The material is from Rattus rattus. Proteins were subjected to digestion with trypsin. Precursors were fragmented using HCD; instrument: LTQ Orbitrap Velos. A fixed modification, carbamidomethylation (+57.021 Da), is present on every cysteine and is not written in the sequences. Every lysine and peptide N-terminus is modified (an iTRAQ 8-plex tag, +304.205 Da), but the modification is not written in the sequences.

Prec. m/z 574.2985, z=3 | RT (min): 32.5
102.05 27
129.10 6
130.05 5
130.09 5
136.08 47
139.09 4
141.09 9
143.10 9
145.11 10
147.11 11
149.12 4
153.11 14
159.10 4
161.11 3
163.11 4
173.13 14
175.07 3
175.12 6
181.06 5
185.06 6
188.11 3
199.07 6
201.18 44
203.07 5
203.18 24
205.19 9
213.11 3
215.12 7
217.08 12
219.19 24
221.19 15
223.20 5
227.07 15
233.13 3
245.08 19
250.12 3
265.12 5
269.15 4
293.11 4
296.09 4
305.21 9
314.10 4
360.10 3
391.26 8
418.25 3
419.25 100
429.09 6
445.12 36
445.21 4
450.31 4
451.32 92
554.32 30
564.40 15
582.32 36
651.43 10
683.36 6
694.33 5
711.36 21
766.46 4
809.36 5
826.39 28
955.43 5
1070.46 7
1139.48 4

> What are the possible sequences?
NYEDEDSLK (prob. 99%)

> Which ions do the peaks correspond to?
102.05 = imm(E), 136.08 = imm(Y), 175.07 = int. DS-28, 185.06 = int. DS-18, 203.07 = int. DS, 217.08 = int. ED-28, 227.07 = int. ED-18, 245.08 = int. ED, 265.12 = int. YE-28, 293.11 = int. YE, 305.21 = intact tag, 360.10 = int. DED, 391.26 = a1, 419.25 = b1, 451.32 = y1, 554.32 = a2, 564.40 = y2, 582.32 = b2, 651.43 = y3, 683.36 = a3, 694.33 = b3-17, 711.36 = b3, 766.46 = y4, 809.36 = b4-17, 826.39 = b4, 955.43 = b5, 1070.46 = b6, 1139.48 = b7-18

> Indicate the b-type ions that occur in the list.
b1, b2, b3, b4, b5 and b6.

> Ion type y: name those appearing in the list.
y1, y2, y3 and y4.

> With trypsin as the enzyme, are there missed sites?
No missed sites.